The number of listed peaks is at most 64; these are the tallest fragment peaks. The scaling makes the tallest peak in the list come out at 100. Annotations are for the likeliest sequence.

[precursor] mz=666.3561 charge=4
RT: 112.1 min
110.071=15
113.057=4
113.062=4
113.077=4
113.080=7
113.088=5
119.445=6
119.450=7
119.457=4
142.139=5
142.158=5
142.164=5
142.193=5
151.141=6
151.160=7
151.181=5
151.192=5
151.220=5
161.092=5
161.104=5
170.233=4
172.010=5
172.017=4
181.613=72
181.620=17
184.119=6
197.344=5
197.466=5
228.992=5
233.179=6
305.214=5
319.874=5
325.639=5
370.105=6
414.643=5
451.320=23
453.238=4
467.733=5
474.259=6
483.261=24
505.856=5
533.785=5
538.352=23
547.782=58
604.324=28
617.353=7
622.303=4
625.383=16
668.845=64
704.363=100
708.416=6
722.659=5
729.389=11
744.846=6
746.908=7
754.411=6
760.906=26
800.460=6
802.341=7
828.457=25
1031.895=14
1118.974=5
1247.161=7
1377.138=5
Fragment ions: y1 +K[+304.2071] = 451.320, y2 +S = 538.352, y3 +S = 625.383, b3 +[+304.2071]-YFN = 729.389, b4 +V = 828.457, b5^2 +H = 483.261, b6^2 +E = 547.782, b7^2 +L = 604.324, b8^2 +E = 668.845, b9^2 +A = 704.363, b10^2 +L = 760.906, y4-64 = 708.416, y4-18 = 754.411, b5-18^2 = 474.259, a4 = 800.460, immonium H = 110.071, cleaved tag = 305.214
Best match: [+304.2071]-YFNVHELEALLQEM[+15.9949]SSK[+304.2071] (prob. 0.99)
Formula: C107[13C]14H190N24[15N]4O36S; Precursor error: -0.6 ppm; Backbone bonds with an ion: 11 of 16; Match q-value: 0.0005; Protein match: Transport and Golgi organization protein 1 homolog (MIA3, Q5JRA6); Protein positions: 942-958; Species: Homo sapiens; Order not fixed by the main ion series: Y1-N3, L11-M14

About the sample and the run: In terms of species, the sample is from Homo sapiens. Sample conditions: strain: RPE1; material: cells; tmt mix: wild type and Cdh1 mutant, barasertib and untreated. The protease used was trypsin. Fragmentation: HCD; instrument: Orbitrap Eclipse.